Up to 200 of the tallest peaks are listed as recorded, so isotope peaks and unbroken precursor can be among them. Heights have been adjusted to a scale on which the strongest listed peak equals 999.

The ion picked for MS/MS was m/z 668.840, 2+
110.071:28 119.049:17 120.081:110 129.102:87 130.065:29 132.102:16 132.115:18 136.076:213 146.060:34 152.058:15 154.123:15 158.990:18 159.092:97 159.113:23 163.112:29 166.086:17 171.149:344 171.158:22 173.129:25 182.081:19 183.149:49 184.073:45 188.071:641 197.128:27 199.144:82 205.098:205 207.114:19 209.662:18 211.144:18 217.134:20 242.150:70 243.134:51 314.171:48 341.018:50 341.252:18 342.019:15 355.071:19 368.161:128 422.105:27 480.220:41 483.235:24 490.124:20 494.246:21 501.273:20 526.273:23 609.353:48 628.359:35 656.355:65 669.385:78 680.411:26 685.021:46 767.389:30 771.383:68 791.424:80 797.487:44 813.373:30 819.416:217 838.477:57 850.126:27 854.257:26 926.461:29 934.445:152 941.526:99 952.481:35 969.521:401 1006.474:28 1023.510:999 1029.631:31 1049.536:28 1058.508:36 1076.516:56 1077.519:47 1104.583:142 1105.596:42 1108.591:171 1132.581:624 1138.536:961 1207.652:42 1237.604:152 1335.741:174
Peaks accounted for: 205.098 y1 +W, 368.161 y2 +Y, 813.373 y6, 926.461 y7 +L, 1023.510 y8 +P, 1138.536 y9 +D, 1237.604 y10 +V, 199.144 b2 +VV, 314.171 b3 +D, 680.411 b6 +PLR, 838.477 b8 +GT, 969.521 b9 +M, 1132.581 b10 +Y, 1006.474 y8-NH3, 171.149 a2, 941.526 a9, 1104.583 a10, 183.149 internal PL-CO, 211.144 internal PL, 656.355 internal PLRGTM, 136.076 imm(Y), 159.092 imm(W), 1105.596 a10+i
Top hit: VVDPLRGTMYW, probability 0.99
Molecular formula: C62H93N15O16S; Monoisotopic mass: 1335.6645 Da; Explained intensity: 61%; Precursor neutral mass: 1335.665 Da

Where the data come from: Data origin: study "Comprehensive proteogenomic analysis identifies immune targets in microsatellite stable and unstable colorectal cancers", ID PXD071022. Species sampled: Homo sapiens. Experimental condition: material: primary tumor tissue (colon); clinical group: colorectal adenocarcinoma; extract: HLA class I peptides (W6/32 immunoprecipitation). No protease digestion was performed before the peptides were measured. The experiment used Orbitrap Ascend as its mass spectrometer.